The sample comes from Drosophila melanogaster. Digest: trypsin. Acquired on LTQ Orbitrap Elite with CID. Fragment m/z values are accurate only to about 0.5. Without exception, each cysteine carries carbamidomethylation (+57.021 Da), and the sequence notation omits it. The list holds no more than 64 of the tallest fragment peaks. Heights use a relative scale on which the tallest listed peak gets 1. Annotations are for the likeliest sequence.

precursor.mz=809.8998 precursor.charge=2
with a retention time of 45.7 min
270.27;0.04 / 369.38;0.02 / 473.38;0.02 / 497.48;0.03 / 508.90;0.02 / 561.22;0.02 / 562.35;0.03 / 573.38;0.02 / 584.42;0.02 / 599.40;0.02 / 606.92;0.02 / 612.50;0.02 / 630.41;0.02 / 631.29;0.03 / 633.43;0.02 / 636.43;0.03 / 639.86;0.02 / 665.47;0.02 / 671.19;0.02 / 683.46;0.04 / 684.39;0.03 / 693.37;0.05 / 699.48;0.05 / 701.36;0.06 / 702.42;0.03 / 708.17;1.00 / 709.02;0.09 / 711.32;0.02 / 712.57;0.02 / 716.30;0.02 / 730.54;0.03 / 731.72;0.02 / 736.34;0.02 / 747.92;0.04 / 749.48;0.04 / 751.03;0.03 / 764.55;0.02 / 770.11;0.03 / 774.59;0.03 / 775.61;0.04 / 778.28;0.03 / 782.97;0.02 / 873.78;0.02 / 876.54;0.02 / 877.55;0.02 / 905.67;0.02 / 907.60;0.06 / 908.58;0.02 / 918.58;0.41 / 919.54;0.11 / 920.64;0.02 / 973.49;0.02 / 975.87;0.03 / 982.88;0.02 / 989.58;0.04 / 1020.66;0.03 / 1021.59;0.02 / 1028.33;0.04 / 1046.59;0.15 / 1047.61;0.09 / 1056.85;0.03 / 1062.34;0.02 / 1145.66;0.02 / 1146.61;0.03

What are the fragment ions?
473.38 → y5
630.41 → b7
636.43 → y6
683.46 → b8-H2O
701.36 → b8
702.42 → b8 M+1
708.17 → y15++
918.58 → y9
919.54 → y9 M+1
989.58 → y10
1046.59 → y11
1047.61 → y11 M+1
1145.66 → y12
1146.61 → b12

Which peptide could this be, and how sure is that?
* GFPGDVGAPGQYGLAGR: very high, 99%

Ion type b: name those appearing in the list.
b7, b8 and b12.